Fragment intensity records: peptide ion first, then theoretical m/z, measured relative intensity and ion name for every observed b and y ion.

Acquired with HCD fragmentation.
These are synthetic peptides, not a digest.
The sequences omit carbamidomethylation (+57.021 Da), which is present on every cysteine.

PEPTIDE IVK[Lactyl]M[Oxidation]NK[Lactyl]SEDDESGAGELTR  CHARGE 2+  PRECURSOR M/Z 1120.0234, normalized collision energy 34
175.12 (I=999) = y1
1365.58 (I=696) = y13
389.25 (I=476) = y3
790.41 (I=450) = y8
413.28 (I=448) = b3
1149.50 (I=432) = y11
919.45 (I=408) = y9

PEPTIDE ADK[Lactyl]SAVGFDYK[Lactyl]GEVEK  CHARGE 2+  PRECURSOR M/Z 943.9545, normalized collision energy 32
1243.58 (I=999) = y10
387.19 (I=717) = b3
561.29 (I=523) = y5
1342.65 (I=434) = y11
1039.49 (I=300) = y8
924.47 (I=281) = y7
545.26 (I=265) = b5
474.22 (I=250) = b4
1500.72 (I=236) = y13
375.22 (I=192) = y3
1413.69 (I=188) = y12
761.40 (I=181) = y6
276.16 (I=163) = y2
147.11 (I=146) = y1
1186.56 (I=140) = y9
644.32 (I=102) = b6
504.27 (I=90) = y4
187.07 (I=85) = b2
482.22 (I=50) = b9++
701.35 (I=44) = b7
848.41 (I=12) = b8
520.25 (I=11) = y8++
1326.62 (I=11) = b11
1126.51 (I=9) = b10
963.44 (I=5) = b9
622.30 (I=5) = y10++
806.38 (I=5) = b14++
692.32 (I=4) = b12++
593.78 (I=3) = y9++
671.83 (I=2) = y11++

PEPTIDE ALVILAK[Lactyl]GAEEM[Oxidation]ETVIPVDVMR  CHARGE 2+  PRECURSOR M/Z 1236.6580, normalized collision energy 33
716.38 (I=999) = y6
829.46 (I=284) = y7
284.20 (I=225) = b3
405.23 (I=219) = y3
397.28 (I=160) = b4
185.13 (I=116) = b2
175.12 (I=101) = y1
1691.80 (I=97) = y15
1029.58 (I=81) = y9
510.36 (I=75) = b5
520.25 (I=73) = y4
581.40 (I=64) = b6
781.52 (I=52) = b7
928.53 (I=50) = y8
1158.62 (I=47) = y10
1434.70 (I=38) = y12
1305.65 (I=34) = y11
1563.74 (I=34) = y13
306.16 (I=30) = y2
1891.91 (I=30) = y16
1962.95 (I=25) = y17
838.54 (I=25) = b8
909.58 (I=23) = b9
1634.78 (I=21) = y14
1167.66 (I=18) = b11
1038.62 (I=17) = b10
1544.79 (I=12) = b14
619.32 (I=10) = y5

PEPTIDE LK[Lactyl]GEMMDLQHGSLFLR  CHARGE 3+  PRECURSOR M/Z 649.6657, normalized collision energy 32
817.39 (I=999) = y14++
829.47 (I=759) = y7
692.41 (I=682) = y6
314.21 (I=432) = b2
957.53 (I=283) = y8
415.24 (I=270) = y7++
175.12 (I=261) = y1
724.36 (I=253) = y12++
917.45 (I=240) = y15++
658.84 (I=219) = y11++
1185.64 (I=180) = y10
1070.61 (I=157) = y9
635.39 (I=145) = y5
535.81 (I=134) = y9++
371.23 (I=124) = b3
288.20 (I=98) = y2
1316.68 (I=92) = y11
435.27 (I=91) = y3
593.32 (I=89) = y10++
548.36 (I=82) = y4
788.88 (I=78) = y13++
631.31 (I=67) = b5
877.38 (I=40) = b7
500.27 (I=38) = b4
479.27 (I=30) = y8++
762.35 (I=20) = b6
1447.72 (I=19) = y12
1399.63 (I=14) = b12
1118.52 (I=12) = b9
439.19 (I=8) = b7++
886.94 (I=5) = b15++
495.74 (I=4) = b8++
318.20 (I=3) = y5++
1576.76 (I=2) = y13
1659.79 (I=2) = b14

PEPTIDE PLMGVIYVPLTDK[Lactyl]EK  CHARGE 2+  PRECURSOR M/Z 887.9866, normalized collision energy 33
902.48 (I=999) = y7
211.14 (I=405) = b2
1164.61 (I=302) = y9
1277.70 (I=296) = y10
399.21 (I=260) = b4
498.27 (I=255) = b5
1001.55 (I=219) = y8
476.27 (I=124) = y3
692.35 (I=122) = y5
1433.79 (I=107) = y12
611.36 (I=105) = b6
342.18 (I=93) = b3
591.30 (I=75) = y4
1564.83 (I=67) = y13
774.42 (I=58) = b7
1376.77 (I=33) = y11
147.11 (I=28) = y1
805.43 (I=28) = y6
873.49 (I=14) = b8

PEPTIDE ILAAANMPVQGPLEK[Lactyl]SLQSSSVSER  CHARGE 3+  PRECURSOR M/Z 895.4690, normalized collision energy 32
751.36 (I=999) = y7
175.12 (I=602) = y1
879.42 (I=578) = y8
1079.53 (I=464) = y10
490.26 (I=457) = y4
391.19 (I=358) = y3
1009.55 (I=345) = b10
1000.52 (I=330) = y18++
664.33 (I=273) = y6
227.18 (I=221) = b2
992.50 (I=207) = y9
685.37 (I=193) = b7
577.29 (I=163) = y5
1066.57 (I=131) = b11
369.25 (I=120) = b4
304.16 (I=93) = y2
1408.69 (I=89) = y12
1279.65 (I=72) = y11
1054.56 (I=45) = b20++
809.92 (I=35) = y14++
761.39 (I=18) = y13++
838.43 (I=14) = y15++
1675.85 (I=11) = y15
881.49 (I=10) = b9
289.15 (I=9) = y5++

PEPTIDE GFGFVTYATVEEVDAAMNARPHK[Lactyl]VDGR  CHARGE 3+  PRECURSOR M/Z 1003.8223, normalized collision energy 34
232.14 (I=999) = y2
1251.61 (I=931) = y22++
747.88 (I=865) = y13++
1119.55 (I=707) = y20++
1201.08 (I=565) = y21++
1084.03 (I=484) = y19++
262.12 (I=456) = b3
983.97 (I=336) = y17++
205.10 (I=328) = b2
1301.14 (I=312) = y23++
1033.51 (I=265) = y18++
175.12 (I=199) = y1
880.46 (I=195) = y7
919.45 (I=193) = y16++
854.93 (I=170) = y15++
409.19 (I=162) = b4
805.40 (I=69) = y14++
1403.18 (I=51) = y25++
347.17 (I=46) = y3
609.30 (I=45) = b6
446.24 (I=44) = y4
712.36 (I=43) = y12++
508.26 (I=39) = b5
611.33 (I=29) = y10++
646.35 (I=27) = y5
843.40 (I=20) = b8
1476.72 (I=19) = y26++

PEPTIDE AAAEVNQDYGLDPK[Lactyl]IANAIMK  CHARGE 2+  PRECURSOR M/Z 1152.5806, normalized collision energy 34
1057.61 (I=999) = y9
647.35 (I=368) = y6
343.16 (I=337) = b4
143.08 (I=281) = b2
214.12 (I=266) = b3
1620.83 (I=187) = y14
147.11 (I=173) = y1
576.32 (I=170) = y5
1342.74 (I=169) = y12
1505.80 (I=165) = y13
278.15 (I=137) = y2
760.44 (I=110) = y7
810.92 (I=101) = y14++
391.24 (I=83) = y3

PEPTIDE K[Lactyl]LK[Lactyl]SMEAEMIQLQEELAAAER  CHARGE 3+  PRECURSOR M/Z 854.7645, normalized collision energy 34
1016.50 (I=999) = y9
888.44 (I=906) = y8
1129.58 (I=811) = y10
1061.52 (I=739) = b8
1257.64 (I=604) = y11
517.27 (I=564) = y5
759.40 (I=554) = y7
446.24 (I=478) = y4
630.36 (I=402) = y6
1192.56 (I=392) = b9
514.32 (I=359) = b3
175.12 (I=345) = y1
932.48 (I=314) = b7
375.20 (I=302) = y3
861.44 (I=293) = b6
531.26 (I=186) = b8++
304.16 (I=161) = y2
314.21 (I=132) = b2
1370.73 (I=132) = y12
1305.64 (I=112) = b10
466.74 (I=111) = b7++
601.36 (I=88) = b4
732.40 (I=78) = b5
431.22 (I=76) = b6++
596.78 (I=72) = b9++
1094.55 (I=53) = b18++
1433.70 (I=50) = b11
1194.59 (I=48) = b20++
981.47 (I=36) = y17++
1546.79 (I=34) = b12
653.33 (I=33) = b10++
1501.77 (I=33) = y13
902.45 (I=28) = b14++

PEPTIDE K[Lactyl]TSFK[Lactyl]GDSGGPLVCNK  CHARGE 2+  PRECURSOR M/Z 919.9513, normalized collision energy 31
302.17 (I=999) = b2
389.20 (I=678) = b3
261.16 (I=404) = y2
787.41 (I=400) = y7
844.43 (I=332) = y8
536.27 (I=292) = b4
147.11 (I=245) = y1
1103.52 (I=185) = y11
736.39 (I=144) = b5
1319.65 (I=82) = b12
908.44 (I=64) = b7
1109.51 (I=56) = b10
995.47 (I=46) = b8
603.79 (I=35) = b11++
1052.49 (I=35) = b9
1418.72 (I=26) = b13
793.41 (I=25) = b6
555.26 (I=19) = b10++
725.85 (I=18) = y13++
819.89 (I=17) = y15++
422.72 (I=14) = y8++
1578.75 (I=7) = b14
660.33 (I=5) = b12++
1206.56 (I=4) = b11
931.47 (I=4) = y9

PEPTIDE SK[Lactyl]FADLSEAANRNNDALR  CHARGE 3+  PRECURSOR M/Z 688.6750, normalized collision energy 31
888.93 (I=999) = y16++
288.16 (I=584) = b2
175.12 (I=440) = y1
815.40 (I=364) = y15++
722.37 (I=228) = y13++
779.88 (I=203) = y14++
435.22 (I=157) = b3
359.24 (I=147) = y3
665.83 (I=127) = y12++
622.31 (I=94) = y11++
557.79 (I=73) = y10++
950.45 (I=39) = b8
288.20 (I=37) = y2
702.35 (I=26) = y6
1043.53 (I=21) = y9
1021.48 (I=15) = b9
588.31 (I=13) = y5
411.21 (I=11) = b7++
506.26 (I=10) = b4
988.99 (I=9) = y17++
621.29 (I=5) = b5

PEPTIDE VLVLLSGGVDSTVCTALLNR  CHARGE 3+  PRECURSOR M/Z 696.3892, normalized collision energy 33
847.45 (I=999) = y7
213.16 (I=987) = b2
175.12 (I=595) = y1
586.37 (I=460) = y5
515.33 (I=424) = y4
687.41 (I=401) = y6
312.23 (I=391) = b3
289.16 (I=281) = y2
402.25 (I=262) = y3

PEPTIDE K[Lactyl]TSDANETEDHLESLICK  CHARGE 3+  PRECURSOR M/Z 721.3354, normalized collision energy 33
302.17 (I=999) = b2
147.11 (I=577) = y1
389.20 (I=256) = b3
504.23 (I=188) = b4
689.31 (I=101) = b6
818.35 (I=92) = b7
707.31 (I=92) = b12++
1542.66 (I=92) = b13
288.14 (I=88) = b5++
575.27 (I=80) = b5
1413.61 (I=70) = b12
815.35 (I=57) = b14++